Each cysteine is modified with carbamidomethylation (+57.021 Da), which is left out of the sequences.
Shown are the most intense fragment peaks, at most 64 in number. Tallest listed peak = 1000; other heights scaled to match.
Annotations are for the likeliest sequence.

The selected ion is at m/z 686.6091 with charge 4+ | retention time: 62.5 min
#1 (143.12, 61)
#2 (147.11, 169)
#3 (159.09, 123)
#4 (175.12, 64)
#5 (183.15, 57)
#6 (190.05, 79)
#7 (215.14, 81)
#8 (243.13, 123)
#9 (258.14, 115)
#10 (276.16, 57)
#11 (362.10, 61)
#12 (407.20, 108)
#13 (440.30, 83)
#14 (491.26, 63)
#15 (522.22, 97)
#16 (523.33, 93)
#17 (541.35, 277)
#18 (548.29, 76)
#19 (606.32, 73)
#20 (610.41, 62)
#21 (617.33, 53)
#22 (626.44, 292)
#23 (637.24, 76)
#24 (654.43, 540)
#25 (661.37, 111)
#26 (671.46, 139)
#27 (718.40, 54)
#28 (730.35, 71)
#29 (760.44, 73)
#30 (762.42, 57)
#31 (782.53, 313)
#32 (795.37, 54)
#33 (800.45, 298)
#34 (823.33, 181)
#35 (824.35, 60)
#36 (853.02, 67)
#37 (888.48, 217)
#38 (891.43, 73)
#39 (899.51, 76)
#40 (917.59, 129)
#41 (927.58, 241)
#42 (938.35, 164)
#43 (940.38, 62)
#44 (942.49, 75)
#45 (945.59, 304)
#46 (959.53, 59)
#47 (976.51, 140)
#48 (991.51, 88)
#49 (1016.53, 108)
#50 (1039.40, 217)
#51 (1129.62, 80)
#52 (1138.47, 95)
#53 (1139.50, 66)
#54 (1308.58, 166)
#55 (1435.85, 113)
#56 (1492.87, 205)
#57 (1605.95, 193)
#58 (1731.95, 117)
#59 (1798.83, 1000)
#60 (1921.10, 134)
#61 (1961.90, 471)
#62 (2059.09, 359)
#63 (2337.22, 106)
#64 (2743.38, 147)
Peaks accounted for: 147.11 (y1) | 159.09 (immonium W) | 215.14 (internal-LT) | 243.13 (internal-IE) | 258.14 (y2-H2O) | 276.16 (y2) | 362.10 (internal-DDM) | 407.20 (y3) | 440.30 (b4) | 522.22 (y4) | 523.33 (b5-H2O) | 541.35 (b5) | 626.44 (a6) | 637.24 (y5) | 654.43 (b6) | 782.53 (b7) | 823.33 (y6) | 853.02 (b15²⁺) | 917.59 (a8) | 927.58 (b8-H2O) | 938.35 (y7) | 945.59 (b8) | 1039.40 (y8) | 1798.83 (y15) | 1921.10 (b17) | 1961.90 (y16) | 2337.22 (b20)
Possible peptides: {"RGILTLKYPIEHGIITN[Deamidated]WDDMEK": "confident, 99%"}
Mods: deamidation on N17 | Mass error: +0.8 ppm | Share of listed intensity explained: 59% | Bond coverage: 13 of 22 | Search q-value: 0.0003 | Neutral mass: 2742.407 Da | Order not fixed by the main ion series: R1-L4, P9-I15

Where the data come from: Sample: Homo sapiens. Conditions of this sample: material: laser-microdissected glomeruli (FFPE kidney biopsy); clinical group: C3 glomerulonephritis. The proteins underwent trypsin digestion.